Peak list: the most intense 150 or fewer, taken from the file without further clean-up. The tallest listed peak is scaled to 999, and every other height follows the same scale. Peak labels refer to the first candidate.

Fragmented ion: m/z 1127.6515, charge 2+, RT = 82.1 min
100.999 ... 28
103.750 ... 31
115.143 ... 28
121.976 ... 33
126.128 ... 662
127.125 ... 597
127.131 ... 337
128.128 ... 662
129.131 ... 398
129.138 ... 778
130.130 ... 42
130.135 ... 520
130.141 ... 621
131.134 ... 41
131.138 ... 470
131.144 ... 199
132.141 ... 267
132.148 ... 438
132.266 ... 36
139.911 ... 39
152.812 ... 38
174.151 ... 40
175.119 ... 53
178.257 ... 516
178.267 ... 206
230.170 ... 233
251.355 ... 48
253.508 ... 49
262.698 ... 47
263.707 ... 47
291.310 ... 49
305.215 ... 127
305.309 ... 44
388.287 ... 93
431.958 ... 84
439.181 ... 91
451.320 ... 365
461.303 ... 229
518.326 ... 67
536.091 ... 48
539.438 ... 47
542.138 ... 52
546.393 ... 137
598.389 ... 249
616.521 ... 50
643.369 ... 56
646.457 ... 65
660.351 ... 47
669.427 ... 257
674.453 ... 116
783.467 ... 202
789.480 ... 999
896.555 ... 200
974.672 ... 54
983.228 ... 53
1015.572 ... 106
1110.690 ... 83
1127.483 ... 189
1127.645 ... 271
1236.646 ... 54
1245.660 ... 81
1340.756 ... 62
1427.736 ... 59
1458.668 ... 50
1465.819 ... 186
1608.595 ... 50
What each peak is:
mz,ion
126.128,reporter ion
127.125,reporter ion
127.131,reporter ion
128.128,reporter ion
129.131,reporter ion
129.138,reporter ion
130.130,reporter ion
130.135,reporter ion
130.141,reporter ion
131.134,reporter ion
131.138,reporter ion
131.144,reporter ion
132.141,reporter ion
132.148,reporter ion
305.215,tag ion
451.320,y1
546.393,b2
598.389,y2
646.457,a4
669.427,y3
674.453,b4
783.467,y4
789.480,b5
896.555,y5
1015.572,b7
1110.690,y7
1127.645,precursor^2
1245.660,b9
1340.756,b10-H2O
1465.819,y10
Best candidate: LK[+304.2071]GADPEETILNAFK[+304.2071]
Probability: 99%
Could also be: -
Formula: C90[13C]14H170N20[15N]4O30
Backbone bonds with an ion: 11 of 14
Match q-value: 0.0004
Neutral mass: 2253.288 Da
Residues the ladder does not order: L1-K2, G3-A4, P6-E7

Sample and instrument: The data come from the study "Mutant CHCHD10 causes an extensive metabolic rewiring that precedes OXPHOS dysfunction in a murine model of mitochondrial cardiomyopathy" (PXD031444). The biological material was derived from Mus musculus. Experimental condition: material: heart. Proteins were proteolysed with trypsin. Spectra from Orbitrap Fusion Lumos, fragmentation method HCD.